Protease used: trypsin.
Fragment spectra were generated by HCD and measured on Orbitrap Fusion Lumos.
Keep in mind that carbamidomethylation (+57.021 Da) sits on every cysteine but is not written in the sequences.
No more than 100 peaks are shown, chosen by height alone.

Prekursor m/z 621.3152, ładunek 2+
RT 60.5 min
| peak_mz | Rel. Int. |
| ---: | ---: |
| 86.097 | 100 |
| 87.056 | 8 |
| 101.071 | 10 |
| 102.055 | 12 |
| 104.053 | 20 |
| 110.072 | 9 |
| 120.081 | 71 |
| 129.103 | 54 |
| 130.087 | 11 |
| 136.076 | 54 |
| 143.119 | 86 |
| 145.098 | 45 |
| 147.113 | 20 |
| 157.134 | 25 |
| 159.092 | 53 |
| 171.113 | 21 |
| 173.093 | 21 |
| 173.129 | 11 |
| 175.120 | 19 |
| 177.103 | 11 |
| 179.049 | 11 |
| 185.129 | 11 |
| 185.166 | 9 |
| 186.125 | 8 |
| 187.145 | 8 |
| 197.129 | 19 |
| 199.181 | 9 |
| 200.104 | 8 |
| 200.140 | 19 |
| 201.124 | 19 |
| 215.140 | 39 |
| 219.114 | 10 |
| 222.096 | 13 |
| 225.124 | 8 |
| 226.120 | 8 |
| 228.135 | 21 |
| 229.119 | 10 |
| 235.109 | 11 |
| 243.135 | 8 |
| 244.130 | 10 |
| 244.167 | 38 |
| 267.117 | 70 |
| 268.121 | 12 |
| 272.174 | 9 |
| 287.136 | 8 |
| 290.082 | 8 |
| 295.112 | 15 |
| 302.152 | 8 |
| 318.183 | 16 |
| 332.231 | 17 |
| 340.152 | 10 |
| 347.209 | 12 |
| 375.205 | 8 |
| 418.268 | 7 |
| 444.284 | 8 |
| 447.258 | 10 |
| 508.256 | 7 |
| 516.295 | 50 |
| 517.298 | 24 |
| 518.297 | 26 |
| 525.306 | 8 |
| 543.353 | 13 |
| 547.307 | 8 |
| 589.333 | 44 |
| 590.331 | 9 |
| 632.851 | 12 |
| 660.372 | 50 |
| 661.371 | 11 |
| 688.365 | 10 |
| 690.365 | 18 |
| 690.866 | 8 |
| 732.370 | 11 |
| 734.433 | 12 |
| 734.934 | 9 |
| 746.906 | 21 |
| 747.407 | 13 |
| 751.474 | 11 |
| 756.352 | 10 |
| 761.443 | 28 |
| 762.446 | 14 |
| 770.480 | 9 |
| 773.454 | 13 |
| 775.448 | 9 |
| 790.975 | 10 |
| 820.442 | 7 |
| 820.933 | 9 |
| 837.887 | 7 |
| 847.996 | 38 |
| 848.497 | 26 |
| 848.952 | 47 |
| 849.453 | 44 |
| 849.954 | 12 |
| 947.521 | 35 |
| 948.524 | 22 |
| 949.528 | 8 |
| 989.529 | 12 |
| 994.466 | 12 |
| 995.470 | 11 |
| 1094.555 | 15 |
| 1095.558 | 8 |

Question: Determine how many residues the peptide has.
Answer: 10 residues in total.

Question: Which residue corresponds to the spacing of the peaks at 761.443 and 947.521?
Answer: Subtraction gives 186.078, which matches the residue mass of tryptophan (W) (186.079).

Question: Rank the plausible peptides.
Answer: MYWTLELASK
Posterior probability: 99%
Also possible: n/a

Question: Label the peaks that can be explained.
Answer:
86.097,imm. L/I
102.055,imm. E
104.053,imm. M
129.103,y1-H2O
130.087,y1-NH3
136.076,imm. Y
147.113,y1
159.092,imm. W
267.117,a2
268.121,a2 isotope
295.112,b2
418.268,y4
547.307,y5
761.443,y7
762.446,y7 isotope
947.521,y8
948.524,y8 isotope
949.528,y8 2nd isotope

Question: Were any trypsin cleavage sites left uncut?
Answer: Missed sites: 0.

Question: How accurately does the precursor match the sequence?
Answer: The calculated m/z comes out at 621.3154, for an error of -0.3 ppm.